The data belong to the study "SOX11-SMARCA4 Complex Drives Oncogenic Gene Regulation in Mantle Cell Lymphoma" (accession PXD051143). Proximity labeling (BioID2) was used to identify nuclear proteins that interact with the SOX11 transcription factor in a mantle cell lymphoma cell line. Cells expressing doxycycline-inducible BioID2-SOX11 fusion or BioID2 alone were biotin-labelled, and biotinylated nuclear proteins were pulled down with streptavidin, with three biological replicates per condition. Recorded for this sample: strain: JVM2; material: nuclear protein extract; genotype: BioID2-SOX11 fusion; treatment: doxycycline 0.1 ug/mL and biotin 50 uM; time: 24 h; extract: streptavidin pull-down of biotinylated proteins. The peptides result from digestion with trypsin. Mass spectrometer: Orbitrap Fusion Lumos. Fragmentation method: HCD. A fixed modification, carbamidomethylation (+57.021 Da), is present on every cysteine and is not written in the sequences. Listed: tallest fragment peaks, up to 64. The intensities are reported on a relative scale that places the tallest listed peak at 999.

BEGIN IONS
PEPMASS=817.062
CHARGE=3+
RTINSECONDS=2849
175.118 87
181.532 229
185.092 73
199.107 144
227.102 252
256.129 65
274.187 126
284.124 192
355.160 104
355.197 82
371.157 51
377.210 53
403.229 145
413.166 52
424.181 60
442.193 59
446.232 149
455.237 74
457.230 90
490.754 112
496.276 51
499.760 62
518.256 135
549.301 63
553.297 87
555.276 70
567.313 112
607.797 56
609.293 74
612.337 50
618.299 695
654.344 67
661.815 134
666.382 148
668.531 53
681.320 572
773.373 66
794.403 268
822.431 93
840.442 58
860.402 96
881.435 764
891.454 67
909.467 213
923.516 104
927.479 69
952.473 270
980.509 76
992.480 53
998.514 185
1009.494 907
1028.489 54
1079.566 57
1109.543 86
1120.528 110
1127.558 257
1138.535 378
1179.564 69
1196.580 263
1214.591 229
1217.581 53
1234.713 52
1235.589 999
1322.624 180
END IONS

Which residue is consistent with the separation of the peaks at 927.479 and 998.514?
The spacing comes out at 71.035. That corresponds to alanine (A), residue mass 71.037.

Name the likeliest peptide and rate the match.
VPASPTLSSSAESPEGASLYDEVR (very likely)

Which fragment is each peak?
175.118 [y1]; 185.092 [internal SP]; 199.107 [internal PT]; 227.102 [internal PE]; 256.129 [internal PAS]; 274.187 [y2]; 284.124 [internal PEG]; 355.160 [internal PEGA]; 355.197 [b4]; 371.157 [internal SPEG]; 403.229 [y3]; 442.193 [internal PEGAS]; 518.256 [y4]; 553.297 [b6]; 555.276 [internal PEGASL]; 567.313 [internal PASPTL]; 609.293 [y11-H2O²⁺]; 618.299 [y11²⁺]; 661.815 [y12²⁺]; 666.382 [b7]; 681.320 [y5]; 794.403 [y6]; 822.431 [b9-H2O]; 840.442 [b9]; 881.435 [y7]; 909.467 [b10-H2O]; 927.479 [b10]; 952.473 [y8]; 980.509 [b11-H2O]; 998.514 [b11]; 1009.494 [y9]; 1109.543 [b12-H2O]; 1120.528 [y10-H2O]; 1127.558 [b12]; 1138.535 [y10]; 1196.580 [b13-H2O]; 1214.591 [b13]; 1217.581 [y11-H2O]; 1235.589 [y11]; 1322.624 [y12]

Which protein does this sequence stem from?
Transcription factor SOX-11 (SOX11, P35716), residues 275 to 298.